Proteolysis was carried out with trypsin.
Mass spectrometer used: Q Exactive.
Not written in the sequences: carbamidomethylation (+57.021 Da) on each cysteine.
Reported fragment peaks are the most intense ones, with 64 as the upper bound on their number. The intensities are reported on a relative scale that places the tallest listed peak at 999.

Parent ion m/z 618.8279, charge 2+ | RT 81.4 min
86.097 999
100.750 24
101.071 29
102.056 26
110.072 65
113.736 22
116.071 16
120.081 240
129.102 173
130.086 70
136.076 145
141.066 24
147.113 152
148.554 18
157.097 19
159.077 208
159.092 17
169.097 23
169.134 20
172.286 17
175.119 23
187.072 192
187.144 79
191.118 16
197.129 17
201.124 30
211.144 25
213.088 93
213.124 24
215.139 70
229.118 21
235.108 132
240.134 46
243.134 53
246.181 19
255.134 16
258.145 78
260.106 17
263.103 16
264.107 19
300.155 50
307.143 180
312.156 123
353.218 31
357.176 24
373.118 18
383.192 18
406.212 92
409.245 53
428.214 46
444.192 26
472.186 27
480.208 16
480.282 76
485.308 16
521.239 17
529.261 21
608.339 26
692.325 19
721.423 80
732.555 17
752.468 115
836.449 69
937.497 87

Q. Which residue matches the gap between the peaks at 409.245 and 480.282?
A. The gap equals 71.037 and corresponds to alanine (A), which has a residue mass of 71.037.

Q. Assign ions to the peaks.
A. {"86.097": "immonium L/I", "101.071": "immonium Q", "129.102": "y1-H2O", "130.086": "y1-NH3", "136.076": "immonium Y", "147.113": "y1", "159.077": "a2", "187.072": "b2", "187.144": "int. LT-CO", "197.129": "int. LT-H2O", "201.124": "int. DL-CO", "215.139": "int. LT", "229.118": "int. DL", "235.108": "int. AY", "246.181": "y2", "300.155": "b3", "357.176": "int. DLQ", "383.192": "b4-H2O", "409.245": "y3", "428.214": "int. DLQA", "480.282": "y4", "608.339": "y5", "721.423": "y6", "836.449": "y7", "937.497": "y8"}

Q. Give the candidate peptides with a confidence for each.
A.
#1 DALTDLQAYVK [99%]

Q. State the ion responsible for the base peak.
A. The peak at m/z 86.097 comes from immonium L/I, that is, the immonium ion of leucine or isoleucine.

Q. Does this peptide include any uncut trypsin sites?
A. Missed sites: 0.

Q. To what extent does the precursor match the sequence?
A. That is an error of +1.2 ppm, since the calculated m/z is 618.8272.

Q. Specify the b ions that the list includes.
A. b2 and b3.